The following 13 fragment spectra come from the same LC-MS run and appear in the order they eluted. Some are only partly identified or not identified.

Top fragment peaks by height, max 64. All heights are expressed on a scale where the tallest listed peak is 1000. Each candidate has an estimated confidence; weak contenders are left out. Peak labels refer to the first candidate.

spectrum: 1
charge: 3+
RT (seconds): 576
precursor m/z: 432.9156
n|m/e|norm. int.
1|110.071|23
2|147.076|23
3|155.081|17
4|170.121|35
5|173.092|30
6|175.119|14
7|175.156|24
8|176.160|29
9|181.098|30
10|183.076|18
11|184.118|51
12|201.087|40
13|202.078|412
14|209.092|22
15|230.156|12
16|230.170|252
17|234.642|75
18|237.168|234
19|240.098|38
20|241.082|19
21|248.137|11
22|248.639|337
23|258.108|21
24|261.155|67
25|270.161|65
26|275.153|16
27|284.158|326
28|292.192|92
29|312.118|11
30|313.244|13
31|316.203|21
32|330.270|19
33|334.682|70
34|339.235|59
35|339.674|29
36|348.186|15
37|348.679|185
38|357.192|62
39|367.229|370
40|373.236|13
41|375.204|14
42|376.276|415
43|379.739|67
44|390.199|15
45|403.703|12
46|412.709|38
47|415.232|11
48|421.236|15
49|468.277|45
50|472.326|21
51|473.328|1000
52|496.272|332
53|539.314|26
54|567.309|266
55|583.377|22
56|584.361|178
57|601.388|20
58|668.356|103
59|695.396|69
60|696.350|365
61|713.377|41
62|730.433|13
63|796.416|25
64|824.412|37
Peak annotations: 376.276 = y1; 473.328 = y2; 237.168 = y2 2+; 601.388 = y3; 730.433 = y4; 367.229 = b1; 184.118 = b1 2+; 496.272 = b2; 248.639 = b2 2+; 567.309 = b3; 284.158 = b3 2+; 696.350 = b4; 348.679 = b4 2+; 824.412 = b5; 412.709 = b5 2+; 583.377 = y3-H2O; 584.361 = y3-NH3; 275.153 = b3-H2O 2+; 339.674 = b4-H2O 2+; 403.703 = b5-H2O 2+; 339.235 = a1; 468.277 = a2; 539.314 = a3; 668.356 = a4; 796.416 = a5; 173.092 = internal EA-CO; 183.076 = internal EA-H2O; 201.087 = internal EA; 258.108 = internal Q[Deamidated]Q; 110.071 = Imm-H; 230.170 = intact tag
Peptide: [TMT6plex]-HEAQ[Deamidated]QPK[TMT6plex]
ID confidence: confident, 99%
Other contenders: none close
Calculated monoisotopic mass: 1295.7239 Da; Matched intensity: 77%

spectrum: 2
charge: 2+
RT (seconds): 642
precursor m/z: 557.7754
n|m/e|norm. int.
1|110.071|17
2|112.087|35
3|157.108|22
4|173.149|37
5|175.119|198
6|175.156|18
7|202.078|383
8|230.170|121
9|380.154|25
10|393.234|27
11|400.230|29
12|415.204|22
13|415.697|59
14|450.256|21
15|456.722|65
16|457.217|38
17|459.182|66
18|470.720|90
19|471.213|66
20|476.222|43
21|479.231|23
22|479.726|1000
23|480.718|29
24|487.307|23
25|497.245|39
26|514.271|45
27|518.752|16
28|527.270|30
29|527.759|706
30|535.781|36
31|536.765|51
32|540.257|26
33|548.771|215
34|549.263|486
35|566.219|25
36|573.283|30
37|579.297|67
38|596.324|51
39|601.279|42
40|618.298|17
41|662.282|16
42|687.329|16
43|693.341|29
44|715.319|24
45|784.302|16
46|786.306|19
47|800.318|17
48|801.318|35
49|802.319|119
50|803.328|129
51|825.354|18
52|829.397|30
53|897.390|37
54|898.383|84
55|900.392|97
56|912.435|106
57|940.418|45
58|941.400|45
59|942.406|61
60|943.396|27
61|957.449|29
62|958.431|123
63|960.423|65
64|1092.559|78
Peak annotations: 175.119 = y1; 400.230 = y3; 514.271 = y4; 393.234 = b1; 450.256 = b2; 601.279 = b3; 715.319 = b4; 157.108 = y1-H2O; 497.245 = y4-NH3; 573.283 = a3; 687.329 = a4; 548.771 = prec-H2O 2+; 549.263 = prec-NH3 2+; 112.087 = Imm-R-NH3; 230.170 = intact tag
Peptide: [TMT6plex]-YGENPQR plus a sodium ion in place of a proton (+21.982 Da), site not determined
ID confidence: likely, 65%
Other contenders: something else, unlikely, 35%

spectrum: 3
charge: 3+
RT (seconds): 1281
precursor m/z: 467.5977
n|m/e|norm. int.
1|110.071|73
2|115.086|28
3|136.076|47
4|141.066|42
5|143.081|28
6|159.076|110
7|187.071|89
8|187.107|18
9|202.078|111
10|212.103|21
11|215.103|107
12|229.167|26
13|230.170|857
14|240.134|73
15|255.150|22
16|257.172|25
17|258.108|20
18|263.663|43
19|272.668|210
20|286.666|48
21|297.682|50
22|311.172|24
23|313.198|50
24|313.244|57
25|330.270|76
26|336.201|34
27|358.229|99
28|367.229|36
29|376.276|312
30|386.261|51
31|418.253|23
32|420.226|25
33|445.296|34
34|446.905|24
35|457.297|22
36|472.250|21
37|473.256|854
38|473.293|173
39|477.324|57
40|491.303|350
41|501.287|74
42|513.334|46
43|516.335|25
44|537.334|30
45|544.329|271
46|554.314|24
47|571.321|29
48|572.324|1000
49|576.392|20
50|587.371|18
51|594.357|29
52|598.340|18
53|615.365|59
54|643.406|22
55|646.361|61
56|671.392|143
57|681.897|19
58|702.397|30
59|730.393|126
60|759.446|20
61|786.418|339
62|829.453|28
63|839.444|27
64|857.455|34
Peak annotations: no assignments
Peptide: none found

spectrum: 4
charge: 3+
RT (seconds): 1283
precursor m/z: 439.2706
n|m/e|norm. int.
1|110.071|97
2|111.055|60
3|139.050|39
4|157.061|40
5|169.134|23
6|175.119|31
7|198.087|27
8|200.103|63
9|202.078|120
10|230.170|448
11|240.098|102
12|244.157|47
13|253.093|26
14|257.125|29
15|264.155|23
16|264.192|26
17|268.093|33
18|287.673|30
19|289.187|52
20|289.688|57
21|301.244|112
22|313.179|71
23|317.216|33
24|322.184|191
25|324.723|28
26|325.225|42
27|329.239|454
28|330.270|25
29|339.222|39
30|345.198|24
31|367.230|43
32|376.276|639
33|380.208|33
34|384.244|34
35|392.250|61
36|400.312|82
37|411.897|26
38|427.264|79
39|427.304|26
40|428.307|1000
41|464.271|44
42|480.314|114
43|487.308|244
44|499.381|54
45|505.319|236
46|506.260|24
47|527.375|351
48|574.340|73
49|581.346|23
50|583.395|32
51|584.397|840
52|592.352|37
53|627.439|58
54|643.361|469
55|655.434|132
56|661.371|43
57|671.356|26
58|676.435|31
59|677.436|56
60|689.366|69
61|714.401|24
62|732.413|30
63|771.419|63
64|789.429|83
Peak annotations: 376.276 = y1; 505.319 = y2; 592.352 = y3; 661.371 = y4; 732.413 = y5; 789.429 = y6; 329.239 = b1; 428.307 = b2; 527.375 = b3; 584.397 = b4; 655.434 = b5; 487.308 = y2-H2O; 244.157 = y2-H2O 2+; 574.340 = y3-H2O; 287.673 = y3-H2O 2+; 643.361 = y4-H2O; 322.184 = y4-H2O 2+; 714.401 = y5-H2O; 771.419 = y6-H2O; 301.244 = a1; 400.312 = a2; 499.381 = a3; 627.439 = a5; 139.050 = internal S[Dehydrated]S-H2O; 157.061 = internal S[Dehydrated]S; 198.087 = internal GAS[Dehydrated]; 230.170 = intact tag
Peptide: [TMT6plex]-VVVGAS[Dehydrated]SEK[TMT6plex]
ID confidence: possible, 45%
Other contenders: [TMT6plex]-VVVGASS[Dehydrated]EK[TMT6plex], possible, 45%

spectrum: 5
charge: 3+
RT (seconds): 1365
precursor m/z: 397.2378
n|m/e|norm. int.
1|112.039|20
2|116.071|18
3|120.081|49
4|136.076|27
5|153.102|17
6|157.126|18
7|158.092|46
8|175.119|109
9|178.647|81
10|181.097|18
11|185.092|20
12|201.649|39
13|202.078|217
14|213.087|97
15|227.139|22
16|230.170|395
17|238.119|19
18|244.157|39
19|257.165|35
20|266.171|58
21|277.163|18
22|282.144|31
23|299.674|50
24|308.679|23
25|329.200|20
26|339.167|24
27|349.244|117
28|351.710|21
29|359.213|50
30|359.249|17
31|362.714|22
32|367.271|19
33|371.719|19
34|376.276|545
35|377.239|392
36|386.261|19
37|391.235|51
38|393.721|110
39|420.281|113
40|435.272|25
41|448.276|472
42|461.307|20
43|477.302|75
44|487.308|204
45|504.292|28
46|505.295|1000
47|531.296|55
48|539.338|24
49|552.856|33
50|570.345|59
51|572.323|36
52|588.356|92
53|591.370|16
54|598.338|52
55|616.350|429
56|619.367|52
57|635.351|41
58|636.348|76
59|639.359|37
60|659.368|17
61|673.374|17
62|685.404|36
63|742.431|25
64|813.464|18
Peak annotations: 376.276 = y1; 487.308 = y2; 244.157 = y2 2+; 588.356 = y3; 685.404 = y4; 742.431 = y5; 371.719 = y5 2+; 813.464 = y6; 377.239 = b1; 448.276 = b2; 505.295 = b3; 359.249 = y1-NH3; 570.345 = y3-H2O; 362.714 = y5-H2O 2+; 349.244 = a1; 420.281 = a2; 477.302 = a3; 391.235 = prec-H2O 3+; 185.092 = internal TE[Dehydrated]-CO; 213.087 = internal TE[Dehydrated]; 120.081 = Imm-F; 230.170 = intact tag
Peptide: [TMT6plex]-FAGPTE[Dehydrated]K[TMT6plex]
ID confidence: likely, 65%
Other contenders: [TMT6plex]-FAGPT[Dehydrated]EK[TMT6plex], unlikely, 25%

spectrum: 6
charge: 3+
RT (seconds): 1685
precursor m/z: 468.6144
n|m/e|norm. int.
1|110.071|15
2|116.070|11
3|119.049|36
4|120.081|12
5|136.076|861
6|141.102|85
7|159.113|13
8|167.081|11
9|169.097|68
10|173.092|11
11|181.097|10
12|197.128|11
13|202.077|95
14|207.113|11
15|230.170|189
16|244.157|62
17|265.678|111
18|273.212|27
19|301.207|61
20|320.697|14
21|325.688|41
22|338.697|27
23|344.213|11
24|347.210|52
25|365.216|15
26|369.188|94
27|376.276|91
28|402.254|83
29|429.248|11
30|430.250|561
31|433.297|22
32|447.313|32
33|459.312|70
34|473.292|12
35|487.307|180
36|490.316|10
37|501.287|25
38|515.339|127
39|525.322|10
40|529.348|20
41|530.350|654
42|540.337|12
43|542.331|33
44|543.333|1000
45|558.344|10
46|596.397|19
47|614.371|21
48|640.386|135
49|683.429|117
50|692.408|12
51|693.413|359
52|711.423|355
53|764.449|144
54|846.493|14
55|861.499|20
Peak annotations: 376.276 = y1; 459.312 = y2; 530.350 = y3; 265.678 = y3 2+; 693.413 = y4; 347.210 = y4 2+; 764.449 = y5; 861.499 = y6; 301.207 = b1; 430.250 = b2; 543.333 = b3; 640.386 = b4; 711.423 = b5; 338.697 = y4-NH3 2+; 525.322 = b3-H2O; 273.212 = a1; 402.254 = a2; 515.339 = a3; 683.429 = a5; 141.102 = internal PA-CO; 169.097 = internal PA; 136.076 = Imm-Y; 230.170 = intact tag
Peptide: [TMT6plex]-AELPAYAT[Dehydrated]K[TMT6plex]
ID confidence: probable, 90%
Other contenders: none close
Calculated monoisotopic mass: 1402.8226 Da; Matched intensity: 85%

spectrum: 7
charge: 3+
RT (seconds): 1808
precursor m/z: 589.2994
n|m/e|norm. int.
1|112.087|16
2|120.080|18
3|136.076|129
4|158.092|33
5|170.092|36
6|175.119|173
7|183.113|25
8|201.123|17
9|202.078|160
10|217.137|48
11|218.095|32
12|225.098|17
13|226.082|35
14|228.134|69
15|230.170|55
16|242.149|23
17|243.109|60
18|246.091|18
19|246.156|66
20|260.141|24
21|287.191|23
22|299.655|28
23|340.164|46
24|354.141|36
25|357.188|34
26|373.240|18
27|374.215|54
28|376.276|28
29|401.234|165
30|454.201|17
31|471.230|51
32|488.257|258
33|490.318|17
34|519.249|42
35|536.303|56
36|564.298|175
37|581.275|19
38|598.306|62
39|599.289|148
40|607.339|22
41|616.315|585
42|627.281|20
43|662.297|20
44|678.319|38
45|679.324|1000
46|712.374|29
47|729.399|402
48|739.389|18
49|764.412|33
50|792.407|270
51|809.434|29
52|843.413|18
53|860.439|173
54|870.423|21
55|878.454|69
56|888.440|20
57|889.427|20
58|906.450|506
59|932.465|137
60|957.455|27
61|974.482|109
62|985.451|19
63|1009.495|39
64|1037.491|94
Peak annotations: 175.119 = y1; 246.156 = y2; 374.215 = y3; 488.257 = y4; 616.315 = y5; 729.399 = y6; 860.439 = y7; 974.482 = y8; 287.191 = b1; 401.234 = b2; 564.298 = b3; 679.324 = b4; 792.407 = b5; 906.450 = b6; 1037.491 = b7; 158.092 = y1-NH3; 357.188 = y3-NH3; 471.230 = y4-NH3; 599.289 = y5-NH3; 712.374 = y6-NH3; 843.413 = y7-NH3; 957.455 = y8-NH3; 662.297 = b4-NH3; 888.440 = b6-H2O; 889.427 = b6-NH3; 373.240 = a2; 536.303 = a3; 764.412 = a5; 878.454 = a6; 1009.495 = a7; 218.095 = internal NM-CO; 228.134 = internal LN; 242.149 = internal LQ; 243.109 = internal QN; 246.091 = internal NM; 112.087 = Imm-R-NH3; 136.076 = Imm-Y; 230.170 = intact tag
Peptide: [TMT6plex]-GNYDLNMLQNQAR
ID confidence: confident, 99%
Other contenders: none close
Calculated monoisotopic mass: 1764.8780 Da; Matched intensity: 84%

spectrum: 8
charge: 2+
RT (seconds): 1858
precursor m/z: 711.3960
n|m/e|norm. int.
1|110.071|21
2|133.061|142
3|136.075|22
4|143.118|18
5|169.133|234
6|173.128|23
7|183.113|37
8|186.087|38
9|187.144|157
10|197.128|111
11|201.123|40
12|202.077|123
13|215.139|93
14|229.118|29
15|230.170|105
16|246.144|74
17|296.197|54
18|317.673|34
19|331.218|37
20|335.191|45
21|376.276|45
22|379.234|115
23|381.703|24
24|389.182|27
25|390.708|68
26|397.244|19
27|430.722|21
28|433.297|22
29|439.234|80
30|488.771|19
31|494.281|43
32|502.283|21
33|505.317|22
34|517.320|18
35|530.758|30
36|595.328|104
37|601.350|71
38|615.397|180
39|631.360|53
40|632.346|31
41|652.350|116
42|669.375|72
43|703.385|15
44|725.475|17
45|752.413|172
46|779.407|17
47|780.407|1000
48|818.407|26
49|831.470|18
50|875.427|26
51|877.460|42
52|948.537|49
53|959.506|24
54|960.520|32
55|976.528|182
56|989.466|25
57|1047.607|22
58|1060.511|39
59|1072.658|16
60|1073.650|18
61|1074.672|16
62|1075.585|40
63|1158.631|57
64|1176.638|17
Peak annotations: 133.061 = y1; 246.144 = y2; 331.218 = b1; 494.281 = b2; 595.328 = b3; 652.350 = b4; 780.407 = b5; 877.460 = b6; 976.528 = b7; 1176.638 = b9; 229.118 = y2-NH3; 959.506 = b7-NH3; 1158.631 = b9-H2O; 752.413 = a5; 948.537 = a7; 169.133 = internal PV-CO; 173.128 = internal VT-CO; 183.113 = internal VT-H2O; 186.087 = internal GQ; 187.144 = internal TL-CO; 197.128 = internal PV; 201.123 = internal VT; 215.139 = internal TL; 296.197 = internal PVV; 397.244 = internal PVVT; 136.075 = Imm-Y; 230.170 = intact tag
Peptide: [TMT6plex]-TYTGQPVVTLN
ID confidence: confident, 99%
Other contenders: none close
Calculated monoisotopic mass: 1420.7765 Da; Matched intensity: 67%

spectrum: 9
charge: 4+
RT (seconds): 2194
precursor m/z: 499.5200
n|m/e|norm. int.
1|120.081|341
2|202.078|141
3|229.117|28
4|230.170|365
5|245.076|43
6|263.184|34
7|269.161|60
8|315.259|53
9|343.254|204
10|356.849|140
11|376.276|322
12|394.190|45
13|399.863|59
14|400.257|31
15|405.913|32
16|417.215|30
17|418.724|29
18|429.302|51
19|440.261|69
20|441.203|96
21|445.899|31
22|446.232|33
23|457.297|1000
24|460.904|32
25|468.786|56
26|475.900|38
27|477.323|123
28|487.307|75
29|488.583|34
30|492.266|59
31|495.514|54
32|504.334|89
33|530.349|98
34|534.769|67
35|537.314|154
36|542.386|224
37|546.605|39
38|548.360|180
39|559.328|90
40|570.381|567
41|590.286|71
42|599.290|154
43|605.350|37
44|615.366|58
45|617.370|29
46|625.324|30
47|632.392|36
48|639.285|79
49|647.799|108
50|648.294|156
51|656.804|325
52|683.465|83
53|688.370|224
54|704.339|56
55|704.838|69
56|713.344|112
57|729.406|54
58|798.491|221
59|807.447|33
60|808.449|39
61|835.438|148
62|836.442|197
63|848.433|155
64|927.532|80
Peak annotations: no assignments
Peptide: not identified

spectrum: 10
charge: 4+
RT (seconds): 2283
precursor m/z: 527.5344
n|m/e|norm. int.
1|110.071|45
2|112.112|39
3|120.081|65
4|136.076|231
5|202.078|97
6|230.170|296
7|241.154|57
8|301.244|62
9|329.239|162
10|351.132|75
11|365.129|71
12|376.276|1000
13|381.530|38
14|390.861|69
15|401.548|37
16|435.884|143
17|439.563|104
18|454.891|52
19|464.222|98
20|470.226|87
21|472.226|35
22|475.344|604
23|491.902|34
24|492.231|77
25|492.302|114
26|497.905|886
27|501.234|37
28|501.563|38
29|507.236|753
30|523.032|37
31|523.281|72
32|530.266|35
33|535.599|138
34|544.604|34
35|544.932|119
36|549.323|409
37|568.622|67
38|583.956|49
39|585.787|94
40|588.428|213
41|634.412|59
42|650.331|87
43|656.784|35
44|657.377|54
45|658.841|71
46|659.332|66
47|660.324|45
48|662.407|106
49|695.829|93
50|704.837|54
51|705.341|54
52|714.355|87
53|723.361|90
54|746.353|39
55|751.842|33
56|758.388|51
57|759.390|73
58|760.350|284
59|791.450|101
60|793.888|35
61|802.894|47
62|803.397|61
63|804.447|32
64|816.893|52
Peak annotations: 376.276 = y1; 475.344 = y2; 588.428 = y3; 658.841 = y9 2+; 723.361 = y10 2+; 329.239 = b1; 492.302 = b2; 549.323 = b3; 662.407 = b4; 791.450 = b5; 650.331 = y9-NH3 2+; 714.355 = y10-H2O 2+; 301.244 = a1; 634.412 = a4; 523.032 = prec-H2O 4+; 523.281 = prec-NH3 4+; 136.076 = Imm-Y; 230.170 = intact tag
Peptide: [TMT6plex]-VYGLENVQYGELVK[TMT6plex], carrying a calcium ion in place of two protons (+37.947 Da) at an undetermined site
ID confidence: probable, 90%
Other contenders: none close

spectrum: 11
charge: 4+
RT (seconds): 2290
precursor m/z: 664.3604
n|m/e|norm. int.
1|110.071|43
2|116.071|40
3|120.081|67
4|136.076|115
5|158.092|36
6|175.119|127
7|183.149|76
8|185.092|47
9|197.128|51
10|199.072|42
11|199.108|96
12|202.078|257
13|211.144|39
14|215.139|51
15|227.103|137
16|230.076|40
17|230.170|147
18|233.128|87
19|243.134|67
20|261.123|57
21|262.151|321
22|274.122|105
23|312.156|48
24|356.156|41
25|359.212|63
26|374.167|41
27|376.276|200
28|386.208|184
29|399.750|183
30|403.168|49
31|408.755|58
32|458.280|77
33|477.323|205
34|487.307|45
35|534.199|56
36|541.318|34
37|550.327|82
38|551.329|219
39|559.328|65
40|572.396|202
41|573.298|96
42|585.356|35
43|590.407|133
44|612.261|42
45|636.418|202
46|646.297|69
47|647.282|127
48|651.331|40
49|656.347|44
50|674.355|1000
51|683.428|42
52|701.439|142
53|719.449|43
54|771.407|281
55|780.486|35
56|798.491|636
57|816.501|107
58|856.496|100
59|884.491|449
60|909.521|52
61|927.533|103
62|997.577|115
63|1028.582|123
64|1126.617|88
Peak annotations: no assignments
Peptide: unknown

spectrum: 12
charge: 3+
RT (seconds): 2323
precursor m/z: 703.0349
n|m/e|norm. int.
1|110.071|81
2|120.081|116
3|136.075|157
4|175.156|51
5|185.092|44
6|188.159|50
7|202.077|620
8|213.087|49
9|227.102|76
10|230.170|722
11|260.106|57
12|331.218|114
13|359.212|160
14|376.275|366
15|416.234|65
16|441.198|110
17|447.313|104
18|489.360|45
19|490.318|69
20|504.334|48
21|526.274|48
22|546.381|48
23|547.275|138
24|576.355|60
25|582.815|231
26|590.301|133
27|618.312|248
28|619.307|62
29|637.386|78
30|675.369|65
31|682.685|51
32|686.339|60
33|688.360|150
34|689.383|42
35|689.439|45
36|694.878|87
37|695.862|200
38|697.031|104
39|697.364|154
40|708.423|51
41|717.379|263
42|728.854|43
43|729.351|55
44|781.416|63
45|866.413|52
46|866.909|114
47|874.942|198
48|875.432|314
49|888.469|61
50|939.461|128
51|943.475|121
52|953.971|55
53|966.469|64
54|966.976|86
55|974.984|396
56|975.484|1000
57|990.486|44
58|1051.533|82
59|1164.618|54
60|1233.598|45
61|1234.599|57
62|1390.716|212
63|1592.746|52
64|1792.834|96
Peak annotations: no assignments
Peptide: no reliable match

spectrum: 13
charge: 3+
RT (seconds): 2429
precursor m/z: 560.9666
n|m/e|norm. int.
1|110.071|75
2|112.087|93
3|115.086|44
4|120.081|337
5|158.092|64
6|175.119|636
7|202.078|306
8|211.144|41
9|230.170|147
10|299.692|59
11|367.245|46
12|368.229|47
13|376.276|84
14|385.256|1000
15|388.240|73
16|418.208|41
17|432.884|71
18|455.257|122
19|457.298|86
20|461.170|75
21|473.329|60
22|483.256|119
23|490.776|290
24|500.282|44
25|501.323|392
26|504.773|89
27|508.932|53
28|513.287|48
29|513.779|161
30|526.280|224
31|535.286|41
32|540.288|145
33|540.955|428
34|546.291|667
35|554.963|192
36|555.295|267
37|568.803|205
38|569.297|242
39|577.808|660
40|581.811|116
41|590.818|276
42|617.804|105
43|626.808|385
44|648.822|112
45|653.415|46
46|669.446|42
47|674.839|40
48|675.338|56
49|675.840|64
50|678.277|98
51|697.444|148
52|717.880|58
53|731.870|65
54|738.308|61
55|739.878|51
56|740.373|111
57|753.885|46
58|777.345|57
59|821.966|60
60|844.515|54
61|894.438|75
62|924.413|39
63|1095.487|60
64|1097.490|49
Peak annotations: 175.119 = y1; 385.256 = y3; 500.282 = y4; 738.308 = y6; 675.840 = y12 2+; 388.240 = b2; 501.323 = b3; 697.444 = b5; 844.515 = b6; 158.092 = y1-NH3; 367.245 = y3-H2O; 368.229 = y3-NH3; 483.256 = y4-NH3; 473.329 = a3; 669.446 = a5; 554.963 = prec-H2O 3+; 555.295 = prec-NH3 3+; 112.087 = Imm-R-NH3; 120.081 = Imm-F; 230.170 = intact tag
Peptide: [TMT6plex]-TGLPVFVAEDPLR + a calcium ion in place of two protons (+37.947 Da) (site open)
ID confidence: probable, 90%
Other contenders: none close

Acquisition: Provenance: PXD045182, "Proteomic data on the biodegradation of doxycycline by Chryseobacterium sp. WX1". Species sampled: Chryseobacterium sp. P567. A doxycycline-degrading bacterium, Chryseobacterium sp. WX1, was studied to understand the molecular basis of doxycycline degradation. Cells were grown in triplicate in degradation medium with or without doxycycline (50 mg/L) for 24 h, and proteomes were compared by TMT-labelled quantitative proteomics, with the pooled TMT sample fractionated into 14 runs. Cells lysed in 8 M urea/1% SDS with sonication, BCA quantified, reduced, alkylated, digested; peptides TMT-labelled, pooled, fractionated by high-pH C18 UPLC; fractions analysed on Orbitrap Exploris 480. Sample details: strain: WX1; material: cells; time: 24 h; medium: doxycycline degradation medium. The peptides result from digestion with trypsin. The instrument in this experiment was Orbitrap Exploris 480; ions were fragmented by HCD.